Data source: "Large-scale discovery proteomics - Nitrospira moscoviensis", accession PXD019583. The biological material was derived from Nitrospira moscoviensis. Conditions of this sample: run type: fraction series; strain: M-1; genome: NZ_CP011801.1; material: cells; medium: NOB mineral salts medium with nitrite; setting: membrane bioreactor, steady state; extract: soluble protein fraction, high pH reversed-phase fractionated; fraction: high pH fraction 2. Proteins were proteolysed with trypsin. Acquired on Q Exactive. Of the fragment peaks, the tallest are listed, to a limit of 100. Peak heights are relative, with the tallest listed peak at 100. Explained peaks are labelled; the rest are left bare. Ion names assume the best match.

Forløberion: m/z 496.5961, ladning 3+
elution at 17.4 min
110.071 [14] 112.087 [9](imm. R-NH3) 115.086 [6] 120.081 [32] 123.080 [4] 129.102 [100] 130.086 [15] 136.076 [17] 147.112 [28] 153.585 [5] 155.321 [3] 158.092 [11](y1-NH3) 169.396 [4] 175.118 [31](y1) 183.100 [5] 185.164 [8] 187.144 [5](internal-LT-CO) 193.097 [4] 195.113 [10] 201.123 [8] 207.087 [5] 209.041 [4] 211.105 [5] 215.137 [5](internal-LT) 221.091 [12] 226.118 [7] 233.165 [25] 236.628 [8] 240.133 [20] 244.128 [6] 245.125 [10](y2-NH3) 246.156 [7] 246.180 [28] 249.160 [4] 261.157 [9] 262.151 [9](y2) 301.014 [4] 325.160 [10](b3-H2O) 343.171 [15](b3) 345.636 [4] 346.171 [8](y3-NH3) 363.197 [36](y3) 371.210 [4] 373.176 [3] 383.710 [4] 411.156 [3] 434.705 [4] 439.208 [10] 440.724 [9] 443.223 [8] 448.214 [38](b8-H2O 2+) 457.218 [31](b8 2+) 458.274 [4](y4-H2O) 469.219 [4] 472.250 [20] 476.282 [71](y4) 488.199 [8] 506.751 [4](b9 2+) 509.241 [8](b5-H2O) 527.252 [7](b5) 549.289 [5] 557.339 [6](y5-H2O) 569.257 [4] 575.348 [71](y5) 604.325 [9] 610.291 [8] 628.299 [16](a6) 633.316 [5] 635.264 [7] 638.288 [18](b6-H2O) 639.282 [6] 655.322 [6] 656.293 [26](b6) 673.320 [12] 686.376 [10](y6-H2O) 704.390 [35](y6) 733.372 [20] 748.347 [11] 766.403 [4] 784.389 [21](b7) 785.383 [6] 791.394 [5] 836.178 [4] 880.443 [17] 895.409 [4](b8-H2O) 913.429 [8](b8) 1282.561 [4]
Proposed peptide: EGRPSEKEVLTSR
Conf.: 0.99
Alternative assignments: none in contention
Modified residues: none
Precursor mass error: -5.0 ppm
Matched intensity: 46%
From protein: Polyribonucleotide nucleotidyltransferase (pnp, A0A0K2GJQ2)
Position in protein: 79-91
Taxon: Nitrospira moscoviensis
Neutral mass: 1486.766 Da
Order taken from the database: E1-R3, P4-S5